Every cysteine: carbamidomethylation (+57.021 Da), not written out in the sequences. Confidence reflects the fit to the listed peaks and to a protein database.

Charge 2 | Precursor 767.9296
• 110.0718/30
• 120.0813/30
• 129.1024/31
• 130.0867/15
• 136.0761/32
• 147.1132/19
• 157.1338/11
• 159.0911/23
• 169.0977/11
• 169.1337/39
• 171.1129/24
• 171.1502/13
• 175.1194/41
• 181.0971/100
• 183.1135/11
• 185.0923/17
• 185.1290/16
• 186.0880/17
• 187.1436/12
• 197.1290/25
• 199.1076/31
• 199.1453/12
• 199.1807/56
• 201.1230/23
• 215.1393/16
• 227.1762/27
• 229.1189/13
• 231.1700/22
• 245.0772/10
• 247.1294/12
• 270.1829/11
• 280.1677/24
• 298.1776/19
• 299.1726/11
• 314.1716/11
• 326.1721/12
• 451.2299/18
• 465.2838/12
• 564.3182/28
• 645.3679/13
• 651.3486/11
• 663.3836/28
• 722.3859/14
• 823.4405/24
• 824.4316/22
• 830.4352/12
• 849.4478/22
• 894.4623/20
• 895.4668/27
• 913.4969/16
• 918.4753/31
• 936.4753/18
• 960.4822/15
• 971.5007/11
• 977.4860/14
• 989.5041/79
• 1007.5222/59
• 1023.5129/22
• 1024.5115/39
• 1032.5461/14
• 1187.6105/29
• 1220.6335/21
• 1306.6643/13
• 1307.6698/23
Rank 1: ELAHIVADSAPTVVL 99%
PTMs: none
Chemical formula: C69H115N17O22
Calculated mass: 1533.8403 Da
Precursor error: +2.9 ppm
Explained intensity: 30%
Bonds covered: 8 of 14
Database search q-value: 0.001
Observed mass: 1533.845 Da
Order not fixed by the main ion series: E1-A3, A7-D8, P11-V13, V14-L15
Peak annotations: {"110.0718": "imm(H)", "215.1393": "a2", "231.1700": "y2", "280.1677": "int PTV-H2O", "298.1776": "int PTV", "314.1716": "b3", "451.2299": "b4", "564.3182": "b5", "645.3679": "b6-H2O", "663.3836": "b6", "849.4478": "b8", "918.4753": "b9-H2O", "936.4753": "b9", "989.5041": "b10-H2O", "1007.5222": "b10", "1187.6105": "b12-H2O"}

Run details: The origin of the sample is Streptomyces peucetius subsp. caesius. Digestion was done with trypsin. Data were collected with HCD fragmentation on Q Exactive HF.